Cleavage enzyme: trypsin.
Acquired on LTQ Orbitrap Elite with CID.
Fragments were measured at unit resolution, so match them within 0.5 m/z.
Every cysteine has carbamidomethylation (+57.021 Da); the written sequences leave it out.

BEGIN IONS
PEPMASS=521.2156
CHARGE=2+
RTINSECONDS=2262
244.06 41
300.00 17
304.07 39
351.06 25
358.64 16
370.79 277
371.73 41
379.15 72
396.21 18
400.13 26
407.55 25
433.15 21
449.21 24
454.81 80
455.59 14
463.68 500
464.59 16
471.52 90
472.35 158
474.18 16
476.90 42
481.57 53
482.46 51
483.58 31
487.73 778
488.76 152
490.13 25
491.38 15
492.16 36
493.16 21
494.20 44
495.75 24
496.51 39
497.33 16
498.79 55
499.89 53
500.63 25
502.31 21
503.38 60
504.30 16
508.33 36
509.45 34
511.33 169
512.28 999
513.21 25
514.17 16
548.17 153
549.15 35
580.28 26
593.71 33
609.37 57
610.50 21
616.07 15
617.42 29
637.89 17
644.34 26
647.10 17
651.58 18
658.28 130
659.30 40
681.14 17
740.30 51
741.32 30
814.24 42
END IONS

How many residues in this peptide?
It contains 8 residues.

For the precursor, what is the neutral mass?
That works out to 1040.417 Da: (m/z − 1.00728) × 2.

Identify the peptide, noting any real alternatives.
QVS(ph)VDEER 0.98

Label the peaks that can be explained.
y2	304.07
b4-H3PO4	396.21
y3	433.15
prec-H3PO4++	472.35
b4	494.20
b5-H3PO4	511.33
prec-H2O++	512.28
y4	548.17
y4 iso1	549.15
y6	814.24

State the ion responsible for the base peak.
The ion prec-H2O++ accounts for m/z 512.28: the whole peptide after loss of water.

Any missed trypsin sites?
None.

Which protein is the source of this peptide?
Junctophilin-3 (Jph3, Q9ET77), residues 504 to 511.

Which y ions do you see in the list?
y2, y3, y4 and y6.